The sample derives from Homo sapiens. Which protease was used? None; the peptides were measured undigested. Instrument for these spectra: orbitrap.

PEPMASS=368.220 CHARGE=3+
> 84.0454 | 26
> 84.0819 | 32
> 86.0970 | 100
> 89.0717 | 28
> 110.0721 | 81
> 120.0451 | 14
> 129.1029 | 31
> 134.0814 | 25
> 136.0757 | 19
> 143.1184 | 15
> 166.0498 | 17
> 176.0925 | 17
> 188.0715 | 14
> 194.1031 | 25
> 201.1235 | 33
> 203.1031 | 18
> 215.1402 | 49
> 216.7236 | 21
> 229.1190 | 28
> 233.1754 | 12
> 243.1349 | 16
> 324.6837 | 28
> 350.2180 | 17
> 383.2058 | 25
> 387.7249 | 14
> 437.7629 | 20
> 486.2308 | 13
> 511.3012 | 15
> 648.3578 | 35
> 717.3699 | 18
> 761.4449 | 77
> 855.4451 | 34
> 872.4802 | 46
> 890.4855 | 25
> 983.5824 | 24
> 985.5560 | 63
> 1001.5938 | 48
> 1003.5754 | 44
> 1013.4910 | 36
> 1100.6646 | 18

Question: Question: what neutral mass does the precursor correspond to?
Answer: By the relation M = (m/z − 1.00728) × 3, M is 1101.638 Da.

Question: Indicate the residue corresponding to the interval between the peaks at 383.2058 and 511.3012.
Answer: The separation is 128.0954, consistent with lysine (K) at residue mass 128.0950.

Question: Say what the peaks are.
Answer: imm. L/I 86.10 | imm. H 110.07 | y(6) 761.44 | y(8)-18 985.56 | int EI-28 215.14 | y(8) 1003.58 | y(5) 648.36 | a(2) 201.12 | imm. K-17 84.08 | y(5)^2 324.68 | b(2) 229.12 | imm. E-18 84.05 | y(3) 383.21 | int EI 243.13 | y(4) 511.30

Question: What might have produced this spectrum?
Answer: VEILHKHNI
Estimated confidence: highly likely

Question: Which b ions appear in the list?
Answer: b2.

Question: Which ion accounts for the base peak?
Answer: The peak at m/z 86.0970 comes from imm. L/I, that is, the immonium ion of leucine or isoleucine.

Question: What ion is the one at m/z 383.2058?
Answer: That's y(3) at m/z 383.2058, in other words the last 3 residues (HNI), charge 1+.